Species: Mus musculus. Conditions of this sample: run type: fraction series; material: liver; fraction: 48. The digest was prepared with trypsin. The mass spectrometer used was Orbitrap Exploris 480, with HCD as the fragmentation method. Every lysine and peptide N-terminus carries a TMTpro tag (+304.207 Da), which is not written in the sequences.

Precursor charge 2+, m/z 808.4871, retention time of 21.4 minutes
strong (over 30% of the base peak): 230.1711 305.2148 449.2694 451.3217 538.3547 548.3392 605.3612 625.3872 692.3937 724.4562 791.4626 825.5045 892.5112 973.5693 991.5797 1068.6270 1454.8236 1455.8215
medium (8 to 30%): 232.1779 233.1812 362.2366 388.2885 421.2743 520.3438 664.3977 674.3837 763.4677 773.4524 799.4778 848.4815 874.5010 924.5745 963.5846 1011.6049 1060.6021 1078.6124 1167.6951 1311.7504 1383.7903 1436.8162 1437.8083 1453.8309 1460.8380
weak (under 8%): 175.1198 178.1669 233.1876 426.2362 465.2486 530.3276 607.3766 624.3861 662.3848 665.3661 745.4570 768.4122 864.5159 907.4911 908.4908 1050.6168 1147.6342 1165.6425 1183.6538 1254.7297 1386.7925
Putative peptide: GSVGSVTVSSK (confidence 99%)
PTMs: only the fixed ones | Theoretical neutral mass: 1614.9438 Da | Intensity explained: 72% | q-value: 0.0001 | Source protein: Protein EFR3 homolog A (Efr3a, Q8BG67) | Species: Mus musculus | Measured neutral mass: 1614.960 Da
Peaks accounted for:
ion	m/z
whole tag	305.21
b1	362.24
a2	421.27
b2	449.27
y1	451.32
a3	520.34
b3-18	530.33
y2	538.35
b3	548.34
b4	605.36
y3-18	607.38
y3	625.39
a5	664.40
b5-18	674.38
b5	692.39
y4	724.46
a6	763.47
b6-18	773.45
b6	791.46
p-18^2	799.48
y5	825.50
a7	864.52
b7-18	874.50
b7	892.51
y6	924.57
a8	963.58
b8-18	973.57
b8	991.58
y7	1011.60
y8-18	1050.62
b9-18	1060.60
y8	1068.63
b9	1078.61
b10-18	1147.63
b10	1165.64
y9	1167.70
y10	1254.73